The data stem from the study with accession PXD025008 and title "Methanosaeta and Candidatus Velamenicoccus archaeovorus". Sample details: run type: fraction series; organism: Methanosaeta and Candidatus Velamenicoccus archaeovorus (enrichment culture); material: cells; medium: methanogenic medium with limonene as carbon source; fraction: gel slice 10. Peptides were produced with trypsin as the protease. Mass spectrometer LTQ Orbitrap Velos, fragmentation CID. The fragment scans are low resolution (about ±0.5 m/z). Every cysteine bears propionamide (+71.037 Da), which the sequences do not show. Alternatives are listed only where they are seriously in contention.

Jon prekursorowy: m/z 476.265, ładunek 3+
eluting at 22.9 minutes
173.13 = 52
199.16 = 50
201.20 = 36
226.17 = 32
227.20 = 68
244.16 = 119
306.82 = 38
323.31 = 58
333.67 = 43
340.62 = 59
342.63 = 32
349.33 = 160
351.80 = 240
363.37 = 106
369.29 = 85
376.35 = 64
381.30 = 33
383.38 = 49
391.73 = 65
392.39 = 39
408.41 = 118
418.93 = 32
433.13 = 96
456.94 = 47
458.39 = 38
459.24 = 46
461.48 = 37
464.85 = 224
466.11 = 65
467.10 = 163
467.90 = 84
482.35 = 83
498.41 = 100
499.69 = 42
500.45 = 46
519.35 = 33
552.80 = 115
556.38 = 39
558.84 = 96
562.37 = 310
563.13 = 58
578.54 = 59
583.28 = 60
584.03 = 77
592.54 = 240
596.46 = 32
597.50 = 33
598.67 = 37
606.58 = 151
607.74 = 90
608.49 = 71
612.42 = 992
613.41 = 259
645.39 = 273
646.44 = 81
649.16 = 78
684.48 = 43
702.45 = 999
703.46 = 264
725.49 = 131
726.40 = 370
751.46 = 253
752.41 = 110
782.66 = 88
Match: RVLENIGYTHPK [99%]
Formula: C64H103N19O18 | Bonds covered: 8 of 11
Fragment ions:
227.20,y2-NH3
244.16,y2
351.80,y6 2+
363.37,b6 2+ or y3-H2O
369.29,b3
381.30,y3
408.41,y7 2+
482.35,y4
498.41,b4
592.54,b10 2+
612.42,b5
613.41,b5 M+1
645.39,y5
646.44,y5 M+1
702.45,y6
703.46,y6 M+1
725.49,b6
782.66,b7